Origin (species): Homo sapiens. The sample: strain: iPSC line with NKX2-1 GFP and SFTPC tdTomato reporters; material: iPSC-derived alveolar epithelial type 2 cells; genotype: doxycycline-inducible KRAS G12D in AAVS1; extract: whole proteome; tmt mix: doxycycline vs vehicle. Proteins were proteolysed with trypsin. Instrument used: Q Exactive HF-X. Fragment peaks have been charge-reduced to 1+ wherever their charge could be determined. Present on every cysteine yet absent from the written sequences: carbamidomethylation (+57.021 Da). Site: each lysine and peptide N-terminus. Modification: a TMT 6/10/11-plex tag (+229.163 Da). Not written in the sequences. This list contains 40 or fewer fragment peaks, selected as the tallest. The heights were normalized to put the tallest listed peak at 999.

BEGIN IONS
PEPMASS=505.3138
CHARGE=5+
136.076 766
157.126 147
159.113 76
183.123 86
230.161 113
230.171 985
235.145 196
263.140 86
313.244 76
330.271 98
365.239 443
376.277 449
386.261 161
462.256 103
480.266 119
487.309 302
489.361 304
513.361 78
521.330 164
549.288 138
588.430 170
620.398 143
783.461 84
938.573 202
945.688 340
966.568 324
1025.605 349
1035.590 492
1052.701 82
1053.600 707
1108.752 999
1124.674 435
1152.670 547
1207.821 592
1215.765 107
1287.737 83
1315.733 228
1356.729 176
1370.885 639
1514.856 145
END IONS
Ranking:
* KESYSVYVYKVLK, secure, 99%
Modified residues: only the fixed ones; Chemical formula: C109[13C]16H200N20[15N]4O29; Matched intensity: 79%; Cleavages seen: 9 of 12; Precursor neutral mass: 2521.533 Da; Order not shown by the fragments: K1-Y4
Peaks accounted for: immonium Y 136.076 | cleaved tag 230.171 | internal VY-CO 235.145 | internal VY 263.140 | y1 376.277 | y2 489.361 | internal YK 521.330 | y3 588.430 | internal VYK 620.398 | internal YVYK 783.461 | a4 938.573 | y4 945.688 | b4 966.568 | a5 1025.605 | b5-H2O 1035.590 | b5 1053.600 | y5 1108.752 | a6 1124.674 | b6 1152.670 | y6 1207.821 | a7 1287.737 | b7 1315.733 | y7 1370.885